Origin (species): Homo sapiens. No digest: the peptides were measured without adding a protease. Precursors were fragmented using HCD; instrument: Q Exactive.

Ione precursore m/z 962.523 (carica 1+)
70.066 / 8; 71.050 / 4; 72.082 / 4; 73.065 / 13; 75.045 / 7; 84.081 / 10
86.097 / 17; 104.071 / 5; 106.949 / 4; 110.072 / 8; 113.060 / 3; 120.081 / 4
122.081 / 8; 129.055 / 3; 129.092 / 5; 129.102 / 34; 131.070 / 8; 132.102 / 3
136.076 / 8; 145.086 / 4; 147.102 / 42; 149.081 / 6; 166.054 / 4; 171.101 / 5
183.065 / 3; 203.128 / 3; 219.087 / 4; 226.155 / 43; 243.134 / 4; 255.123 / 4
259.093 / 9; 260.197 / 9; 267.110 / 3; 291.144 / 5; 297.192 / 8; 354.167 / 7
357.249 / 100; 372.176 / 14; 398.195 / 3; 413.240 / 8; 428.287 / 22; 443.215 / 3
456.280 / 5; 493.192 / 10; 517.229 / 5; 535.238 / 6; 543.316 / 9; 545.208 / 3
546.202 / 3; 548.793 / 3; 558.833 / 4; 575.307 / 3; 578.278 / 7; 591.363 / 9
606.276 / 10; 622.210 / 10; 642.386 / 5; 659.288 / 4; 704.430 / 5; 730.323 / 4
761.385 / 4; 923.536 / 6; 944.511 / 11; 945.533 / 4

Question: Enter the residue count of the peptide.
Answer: It contains 8 residues.

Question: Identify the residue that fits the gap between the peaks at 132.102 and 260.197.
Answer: A difference of 128.095 is observed; it matches lysine (K), residue mass 128.095.

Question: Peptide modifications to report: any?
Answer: No, none.

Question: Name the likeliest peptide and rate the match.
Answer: {"EEIYAPKL": "99%"}

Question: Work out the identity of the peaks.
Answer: {"y3": 357.249, "y4": 428.287, "immonium L/I": 86.097, "b3": 372.176, "parent-H2O": 944.511, "immonium K-NH3": 84.081, "b5": 606.276, "y2": 260.197, "b2": 259.093, "APK internal": 297.192, "immonium P": 70.066, "immonium Y": 136.076, "a5": 578.278, "b4": 535.238, "b4-H2O": 517.229, "y6": 704.430, "y1": 132.102}